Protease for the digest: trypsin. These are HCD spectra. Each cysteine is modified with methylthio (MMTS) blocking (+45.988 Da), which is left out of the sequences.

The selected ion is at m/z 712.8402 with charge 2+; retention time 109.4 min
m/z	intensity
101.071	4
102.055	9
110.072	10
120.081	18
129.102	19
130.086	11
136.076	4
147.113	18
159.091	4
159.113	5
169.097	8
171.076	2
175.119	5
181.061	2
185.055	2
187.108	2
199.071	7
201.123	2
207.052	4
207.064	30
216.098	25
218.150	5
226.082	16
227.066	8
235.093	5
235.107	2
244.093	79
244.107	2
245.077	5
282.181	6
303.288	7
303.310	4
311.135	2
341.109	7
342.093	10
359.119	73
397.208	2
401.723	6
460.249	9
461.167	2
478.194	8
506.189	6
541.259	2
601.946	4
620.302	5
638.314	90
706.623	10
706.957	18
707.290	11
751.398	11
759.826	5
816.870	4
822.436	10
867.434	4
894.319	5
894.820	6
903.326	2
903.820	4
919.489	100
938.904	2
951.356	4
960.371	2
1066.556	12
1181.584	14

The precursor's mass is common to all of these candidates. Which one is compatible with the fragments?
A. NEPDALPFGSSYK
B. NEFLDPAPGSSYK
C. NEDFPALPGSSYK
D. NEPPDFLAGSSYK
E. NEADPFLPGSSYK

C.

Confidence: confident
Fragment ions: 919.489 y9, 638.314 y6, 244.093 b2, 359.119 b3, 216.098 a2, 129.102 y1-H2O, 120.081 imm(F), 147.113 y1, 226.082 b2-H2O, 1181.584 y11, 1066.556 y10, 751.398 y7, 130.086 y1-NH3, 342.093 b3-NH3, 822.436 y8, 102.055 imm(E), 460.249 y9²⁺, 227.066 b2-NH3, 169.097 int(PA), 478.194 a4, 341.109 b3-H2O, 506.189 b4, 282.181 int(PAL), 620.302 y6-H2O, 245.077 int(ED), 136.076 imm(Y), 397.208 y3, 541.259 y5